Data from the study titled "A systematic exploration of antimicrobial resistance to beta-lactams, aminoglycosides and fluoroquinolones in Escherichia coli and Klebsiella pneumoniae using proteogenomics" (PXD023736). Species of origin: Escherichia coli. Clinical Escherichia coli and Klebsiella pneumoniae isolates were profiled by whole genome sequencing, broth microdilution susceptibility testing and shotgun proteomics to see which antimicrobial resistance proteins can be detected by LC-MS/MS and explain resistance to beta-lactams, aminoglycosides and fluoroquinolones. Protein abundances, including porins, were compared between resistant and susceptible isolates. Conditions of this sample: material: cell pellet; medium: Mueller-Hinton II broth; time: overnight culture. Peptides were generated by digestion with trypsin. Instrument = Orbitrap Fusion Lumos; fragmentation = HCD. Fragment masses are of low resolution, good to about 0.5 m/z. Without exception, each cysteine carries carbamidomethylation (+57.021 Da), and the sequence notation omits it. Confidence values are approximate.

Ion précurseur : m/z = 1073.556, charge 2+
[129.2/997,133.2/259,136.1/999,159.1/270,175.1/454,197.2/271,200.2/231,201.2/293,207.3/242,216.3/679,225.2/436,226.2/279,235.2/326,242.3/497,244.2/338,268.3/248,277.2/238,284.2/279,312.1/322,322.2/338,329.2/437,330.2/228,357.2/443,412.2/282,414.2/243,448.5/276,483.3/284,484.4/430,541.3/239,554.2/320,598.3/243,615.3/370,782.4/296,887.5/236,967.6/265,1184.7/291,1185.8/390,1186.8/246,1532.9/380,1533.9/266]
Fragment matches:
175.1	y1
197.2	a2
207.3	b2-H2O
225.2	b2
598.3	b5-NH3
615.3	b5
887.5	y8
1184.7	y11
Best candidate: HSFNEPHILAIAQAIAEER (strong)
Modified residues: none
Elemental formula: C95H148N28O29
Cleavages seen: 5 of 18
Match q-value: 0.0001
Source protein: Phosphoglucomutase (pgm, P36938)
Location: 54-72